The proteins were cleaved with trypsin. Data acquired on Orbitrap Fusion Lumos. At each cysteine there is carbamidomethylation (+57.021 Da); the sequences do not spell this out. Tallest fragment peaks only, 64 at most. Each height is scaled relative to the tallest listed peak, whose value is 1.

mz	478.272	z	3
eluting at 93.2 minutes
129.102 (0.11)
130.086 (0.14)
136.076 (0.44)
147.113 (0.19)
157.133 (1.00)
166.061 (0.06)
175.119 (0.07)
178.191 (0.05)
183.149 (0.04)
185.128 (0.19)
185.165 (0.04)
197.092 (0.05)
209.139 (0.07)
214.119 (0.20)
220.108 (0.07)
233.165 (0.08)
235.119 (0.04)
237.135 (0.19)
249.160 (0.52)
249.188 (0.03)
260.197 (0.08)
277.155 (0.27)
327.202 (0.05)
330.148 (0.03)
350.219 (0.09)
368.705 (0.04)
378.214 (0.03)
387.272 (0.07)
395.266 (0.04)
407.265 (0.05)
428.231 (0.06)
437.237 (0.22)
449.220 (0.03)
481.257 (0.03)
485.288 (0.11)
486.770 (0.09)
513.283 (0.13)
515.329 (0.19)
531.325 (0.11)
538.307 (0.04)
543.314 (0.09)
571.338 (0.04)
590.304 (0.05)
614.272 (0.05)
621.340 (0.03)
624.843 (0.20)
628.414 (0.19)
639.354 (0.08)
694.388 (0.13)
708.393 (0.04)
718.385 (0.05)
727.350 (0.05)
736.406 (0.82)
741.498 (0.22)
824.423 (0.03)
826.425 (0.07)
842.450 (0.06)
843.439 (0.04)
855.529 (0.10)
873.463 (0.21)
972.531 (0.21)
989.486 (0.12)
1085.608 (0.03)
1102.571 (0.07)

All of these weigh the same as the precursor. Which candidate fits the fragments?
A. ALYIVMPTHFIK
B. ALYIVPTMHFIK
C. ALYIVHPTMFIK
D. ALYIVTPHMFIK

C (ALYIVHPTMFIK). b and y ions matched: 11 for A, 11 for B, 15 for C and 12 for D.

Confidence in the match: 0.99
Labelled peaks: 157.13 = a2 | 736.41 = y6 | 249.16 = int LY-28 | 136.08 = immonium Y | 277.16 = int LY | 437.24 = y7^2 | 873.46 = y7 | 972.53 = y8 | 624.84 = y10^2 | 147.11 = y1 | 185.13 = b2 | 237.14 = int VH | 130.09 = y1-17 | 513.28 = int YIVH | 129.10 = y1-18 | 486.77 = y8^2 | 350.22 = int IVH | 543.31 = y9^2 | 639.35 = y5 | 260.20 = y2 | 209.14 = int VH-28 | 428.23 = y7-18^2 | 590.30 = int PTMFI | 407.27 = y3 | 235.12 = int HP | 368.71 = y6^2 | 538.31 = y4 | 621.34 = y5-18 | 330.15 = int PTM | 1085.61 = y9